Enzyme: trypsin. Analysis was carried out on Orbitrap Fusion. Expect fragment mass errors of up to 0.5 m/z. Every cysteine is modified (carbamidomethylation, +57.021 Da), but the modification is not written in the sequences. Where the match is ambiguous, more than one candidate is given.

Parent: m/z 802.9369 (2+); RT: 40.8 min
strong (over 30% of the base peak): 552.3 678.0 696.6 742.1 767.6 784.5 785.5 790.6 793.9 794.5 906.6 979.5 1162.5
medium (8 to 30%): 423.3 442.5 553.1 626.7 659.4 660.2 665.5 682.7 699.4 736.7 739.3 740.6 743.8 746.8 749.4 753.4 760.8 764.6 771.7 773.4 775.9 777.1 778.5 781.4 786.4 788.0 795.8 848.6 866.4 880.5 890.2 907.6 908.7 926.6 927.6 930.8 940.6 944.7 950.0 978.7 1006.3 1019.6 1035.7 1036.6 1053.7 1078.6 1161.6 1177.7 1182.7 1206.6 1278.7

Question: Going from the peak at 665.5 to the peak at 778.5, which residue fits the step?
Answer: Observed difference: 113.0. Matching residue: leucine or isoleucine (L/I). Residue mass: 113.1.

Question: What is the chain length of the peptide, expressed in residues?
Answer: Residues: 14.

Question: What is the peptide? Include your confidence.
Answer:
* VNLTGTIQLLETM[Oxidation]R, probability 99%

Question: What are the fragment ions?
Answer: [(423.3, "y_3"), (552.3, "y_4"), (553.1, "y_4 iso1"), (665.5, "y_5"), (696.6, "y_12(2+)"), (699.4, "b_7"), (753.4, "y_13(2+)"), (778.5, "y_6"), (793.9, "precursor-H2O(2+)"), (906.6, "y_7"), (907.6, "y_7 iso1"), (940.6, "b_9"), (1019.6, "y_8"), (1035.7, "b_10-H2O"), (1053.7, "b_10"), (1177.7, "y_10"), (1182.7, "b_11"), (1278.7, "y_11")]

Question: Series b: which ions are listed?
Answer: b7, b9, b10 and b11.